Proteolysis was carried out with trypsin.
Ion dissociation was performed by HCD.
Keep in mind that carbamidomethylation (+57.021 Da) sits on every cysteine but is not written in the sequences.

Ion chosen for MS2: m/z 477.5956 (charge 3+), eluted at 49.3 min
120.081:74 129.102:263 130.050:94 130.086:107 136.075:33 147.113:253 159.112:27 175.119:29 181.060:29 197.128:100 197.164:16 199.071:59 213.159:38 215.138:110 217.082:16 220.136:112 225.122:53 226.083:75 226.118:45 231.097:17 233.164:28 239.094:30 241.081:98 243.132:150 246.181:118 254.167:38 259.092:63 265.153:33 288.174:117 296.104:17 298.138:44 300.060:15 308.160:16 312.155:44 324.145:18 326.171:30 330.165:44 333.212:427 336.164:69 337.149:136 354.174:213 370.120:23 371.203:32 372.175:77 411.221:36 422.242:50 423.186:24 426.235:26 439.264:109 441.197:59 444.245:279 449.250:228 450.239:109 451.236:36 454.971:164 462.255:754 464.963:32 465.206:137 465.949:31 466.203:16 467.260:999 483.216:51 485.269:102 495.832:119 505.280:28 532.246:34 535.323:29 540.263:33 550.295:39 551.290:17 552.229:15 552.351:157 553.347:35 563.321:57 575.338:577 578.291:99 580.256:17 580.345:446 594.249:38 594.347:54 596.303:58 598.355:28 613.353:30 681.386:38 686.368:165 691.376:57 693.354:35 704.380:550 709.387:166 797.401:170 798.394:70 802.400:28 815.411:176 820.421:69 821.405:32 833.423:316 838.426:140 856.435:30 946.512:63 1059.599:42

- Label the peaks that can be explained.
  467.260 = b4-H2O | 462.255 = y4 | 575.338 = y5 | 704.380 = y6 | 580.345 = b5-H2O | 333.212 = y3 | 833.423 = y7 | 444.245 = y4-H2O | 129.102 = y1-H2O | 147.113 = y1 | 354.174 = b3-H2O | 815.411 = y7-H2O | 709.387 = b6-H2O | 686.368 = y6-H2O | 243.132 = LE internal | 838.426 = b7-H2O | 246.181 = y2 | 288.174 = y5^2+ | 215.138 = LE-CO internal | 130.086 = y1-NH3 | 485.269 = b4 | 241.081 = EE-H2O internal | 372.175 = LEE internal | 226.083 = b2-H2O | 946.512 = y8 | 259.092 = EE internal | 199.071 = ES-H2O internal | 594.347 = y10^2+ | 225.122 = LE-H2O internal | 330.165 = IES internal | 312.155 = IES-H2O internal | 1059.599 = y9 | 856.435 = b7 | 598.355 = b5 | 231.097 = EE-CO internal | 217.082 = ES internal

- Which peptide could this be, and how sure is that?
  ENKILEEIESVK - 99%

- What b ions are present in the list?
  b4, b5 and b7.